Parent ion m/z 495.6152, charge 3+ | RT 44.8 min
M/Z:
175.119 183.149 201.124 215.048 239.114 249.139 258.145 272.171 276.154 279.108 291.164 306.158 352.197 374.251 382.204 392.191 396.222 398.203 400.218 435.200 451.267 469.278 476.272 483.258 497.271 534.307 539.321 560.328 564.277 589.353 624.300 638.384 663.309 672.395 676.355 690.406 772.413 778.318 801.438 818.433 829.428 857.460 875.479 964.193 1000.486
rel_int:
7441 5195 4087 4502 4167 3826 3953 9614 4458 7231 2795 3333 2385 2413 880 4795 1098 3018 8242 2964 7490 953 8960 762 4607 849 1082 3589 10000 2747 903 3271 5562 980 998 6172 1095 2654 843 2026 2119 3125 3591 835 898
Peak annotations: 276.154 is y2 +EK; 476.272 is y4 +TV; 589.353 is y5 +I; 690.406 is y6 +T; 875.479 is y8 +GQ; 400.218 is b4; 497.271 is b5 +P; 249.139 is b5++; 258.145 is y2-H2O; 672.395 is y6-H2O; 801.438 is y7-NH3; 857.460 is y8-H2O; 534.307 is y10-H2O++; 382.204 is b4-H2O; 469.278 is a5; 396.222 is internal-PIGQ
Suggested sequence: GKDVPIGQTITVEK 0.99
Modified residues: none
Molecular formula: C65H113N17O22
Calculated monoisotopic mass: 1483.8246 Da
Mass error: -0.6 ppm
Share of listed intensity explained: 34%
Backbone bonds with an ion: 7 of 13
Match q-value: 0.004
Protein: trypsin (habp2, A0A1S3N3C0)
Position in protein: 445-458
Organism: Salmo salar
Precursor neutral mass: 1483.824 Da

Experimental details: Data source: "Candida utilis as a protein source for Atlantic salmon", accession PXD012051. The sample was taken from Salmo salar. Experimental condition: material: blood plasma. The proteins were cleaved with trypsin. The mass spectrometer used for acquisition was Q Exactive.